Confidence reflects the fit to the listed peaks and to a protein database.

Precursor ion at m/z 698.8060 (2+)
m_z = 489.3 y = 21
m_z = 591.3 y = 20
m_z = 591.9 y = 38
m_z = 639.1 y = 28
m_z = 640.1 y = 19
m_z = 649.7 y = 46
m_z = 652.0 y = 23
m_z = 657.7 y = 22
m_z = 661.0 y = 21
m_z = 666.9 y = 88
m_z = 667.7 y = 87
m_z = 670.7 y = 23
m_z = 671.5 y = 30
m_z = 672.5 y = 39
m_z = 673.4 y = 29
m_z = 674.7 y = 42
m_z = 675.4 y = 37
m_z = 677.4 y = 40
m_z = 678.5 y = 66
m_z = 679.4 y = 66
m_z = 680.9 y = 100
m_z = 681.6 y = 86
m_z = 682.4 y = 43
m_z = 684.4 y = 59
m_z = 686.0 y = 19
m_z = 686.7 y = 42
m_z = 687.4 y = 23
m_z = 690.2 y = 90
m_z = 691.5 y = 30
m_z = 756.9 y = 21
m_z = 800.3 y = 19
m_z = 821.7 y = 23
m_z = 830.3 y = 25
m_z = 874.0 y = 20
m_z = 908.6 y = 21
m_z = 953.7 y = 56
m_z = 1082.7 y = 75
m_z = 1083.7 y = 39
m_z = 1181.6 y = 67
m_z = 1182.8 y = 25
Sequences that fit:
- SQVEDM[+15.9949]DSSVQR | very strong, 99%
Modifications: oxidation on M6
Error: +2.7 ppm
Bonds covered: 5 of 11
Neutral mass: 1395.597 Da
Stretches of unproven order: S1-Q2, D5-M6, D7-S8, S9-R12
Ion assignments:
489.3,y4+
591.3,y10++
690.2,precursor-H2O++
691.5,y6+
821.7,b7+ or y7-NH3+
908.6,b8+
953.7,y8+
1082.7,y9+
1083.7,y9+ isotope
1181.6,y10+
1182.8,y10+ isotope

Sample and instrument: Organism of origin: Selaginella moellendorffii. Conditions of this sample: run type: fraction series; material: green tissue; extract: native protein extract, size exclusion chromatography; fraction: SEC fraction 06. Digestion was done with trypsin. Acquisition instrument: Orbitrap Fusion Lumos. Fragment m/z values are accurate only to about 0.5.